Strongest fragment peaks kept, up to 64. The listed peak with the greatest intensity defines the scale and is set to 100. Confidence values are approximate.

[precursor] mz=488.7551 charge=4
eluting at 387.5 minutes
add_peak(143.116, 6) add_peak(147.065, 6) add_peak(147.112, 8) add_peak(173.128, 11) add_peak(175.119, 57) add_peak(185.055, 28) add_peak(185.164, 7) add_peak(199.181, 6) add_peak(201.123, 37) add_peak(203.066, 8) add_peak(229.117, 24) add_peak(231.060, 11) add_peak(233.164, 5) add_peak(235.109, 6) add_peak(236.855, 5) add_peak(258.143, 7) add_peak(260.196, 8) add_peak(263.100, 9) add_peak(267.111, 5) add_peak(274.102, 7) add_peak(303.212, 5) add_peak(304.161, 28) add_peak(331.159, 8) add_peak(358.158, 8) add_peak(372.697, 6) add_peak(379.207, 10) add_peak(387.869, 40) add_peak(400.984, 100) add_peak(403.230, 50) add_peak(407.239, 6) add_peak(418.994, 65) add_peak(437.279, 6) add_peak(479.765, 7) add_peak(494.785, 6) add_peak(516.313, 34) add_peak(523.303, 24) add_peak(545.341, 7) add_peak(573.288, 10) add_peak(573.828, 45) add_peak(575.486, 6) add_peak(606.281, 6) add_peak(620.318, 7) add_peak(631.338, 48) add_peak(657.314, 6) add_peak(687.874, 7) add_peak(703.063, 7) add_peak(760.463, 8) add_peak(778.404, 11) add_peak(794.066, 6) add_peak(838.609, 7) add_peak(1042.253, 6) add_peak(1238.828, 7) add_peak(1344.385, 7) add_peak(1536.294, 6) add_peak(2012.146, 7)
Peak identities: 175.119 -> y1 +R; 304.161 -> y2 +E; 545.341 -> y4 +LK; 760.463 -> y6 +SK; 437.279 -> y7^2 +I; 523.303 -> y9^2 +GD; 573.828 -> y10^2 +T; 687.874 -> y12^2 +DL; 231.060 -> b2 +DD; 203.066 -> a2; 274.102 -> internal-TGD
Assignment: DDFSLDLTGDISKLKER, probability 99%
Modified residues: none | Molecular formula: C84H138N22O31 | Matched intensity: 24% | Cleavages seen: 9 of 16 | From protein: Rho GDP-dissociation inhibitor 3 (TRIADDRAFT_63598, B3RMN3) | Observed mass: 1950.991 Da | Order taken from the database: F3-L5, D6-L7, G9-D10, S12-K13, L14-K15

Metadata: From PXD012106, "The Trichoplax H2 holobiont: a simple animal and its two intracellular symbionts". Source organism: Trichoplax sp. H2. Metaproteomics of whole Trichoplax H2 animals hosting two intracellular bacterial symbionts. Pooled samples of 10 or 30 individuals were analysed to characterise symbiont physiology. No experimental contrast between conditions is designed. The sample: material: whole animals. The protease here was trypsin. Instrument = Q Exactive; fragmentation = HCD.